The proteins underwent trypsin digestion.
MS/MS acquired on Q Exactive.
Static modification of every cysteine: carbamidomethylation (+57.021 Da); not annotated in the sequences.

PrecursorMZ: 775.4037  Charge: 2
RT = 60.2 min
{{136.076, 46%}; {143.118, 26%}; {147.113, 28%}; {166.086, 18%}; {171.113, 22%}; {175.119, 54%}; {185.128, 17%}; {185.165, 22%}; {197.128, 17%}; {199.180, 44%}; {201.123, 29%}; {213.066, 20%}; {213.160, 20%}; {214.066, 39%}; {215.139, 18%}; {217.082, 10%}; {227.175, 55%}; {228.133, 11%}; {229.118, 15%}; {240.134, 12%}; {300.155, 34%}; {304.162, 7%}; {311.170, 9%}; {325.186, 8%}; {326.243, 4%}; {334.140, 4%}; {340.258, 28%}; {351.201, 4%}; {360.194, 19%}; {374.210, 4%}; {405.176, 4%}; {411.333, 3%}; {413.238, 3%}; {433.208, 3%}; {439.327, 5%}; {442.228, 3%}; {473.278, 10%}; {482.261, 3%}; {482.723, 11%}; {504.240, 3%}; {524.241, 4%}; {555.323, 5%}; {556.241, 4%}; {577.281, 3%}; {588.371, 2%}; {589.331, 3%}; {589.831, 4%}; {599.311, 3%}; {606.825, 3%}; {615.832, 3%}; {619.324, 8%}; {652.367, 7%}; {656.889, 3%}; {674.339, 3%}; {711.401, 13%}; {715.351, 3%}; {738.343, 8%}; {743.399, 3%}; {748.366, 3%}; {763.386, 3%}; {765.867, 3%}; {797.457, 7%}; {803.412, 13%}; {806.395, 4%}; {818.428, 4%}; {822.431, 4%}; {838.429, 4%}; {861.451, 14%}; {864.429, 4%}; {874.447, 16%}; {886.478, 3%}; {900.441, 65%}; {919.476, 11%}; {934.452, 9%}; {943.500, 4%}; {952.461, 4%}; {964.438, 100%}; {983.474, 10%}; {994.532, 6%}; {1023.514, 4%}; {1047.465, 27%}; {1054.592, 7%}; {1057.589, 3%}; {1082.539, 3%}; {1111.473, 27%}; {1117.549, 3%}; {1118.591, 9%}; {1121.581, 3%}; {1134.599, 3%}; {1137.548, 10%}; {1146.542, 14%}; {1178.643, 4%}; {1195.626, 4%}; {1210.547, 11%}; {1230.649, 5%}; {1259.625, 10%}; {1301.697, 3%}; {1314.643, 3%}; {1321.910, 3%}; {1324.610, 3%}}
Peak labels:
175.12	y1 +R
304.16	y2 +E
738.34	y6
964.44	y8 +PE
482.72	y8^2
1111.47	y9 +M(ox)
556.24	y9^2
1210.55	y10 +V
227.18	b2 +LI
340.26	b3 +L
439.33	b4 +V
900.44	y8-64
524.24	y9-64^2
1146.54	y10-64
1259.63	y11-64
199.18	a2
411.33	a4
743.40	p-64^2
326.24	internal ILV
360.19	internal LVM(ox)
473.28	internal ILVM(ox)
Proposed peptide: LILVM(ox)PESM(ox)SLER (99%)
Chemical formula: C66H116N16O22S2 | Monoisotopic mass: 1548.7892 Da | Matched intensity: 40% | Bond coverage: 7 of 12 | Neutral mass: 1548.793 Da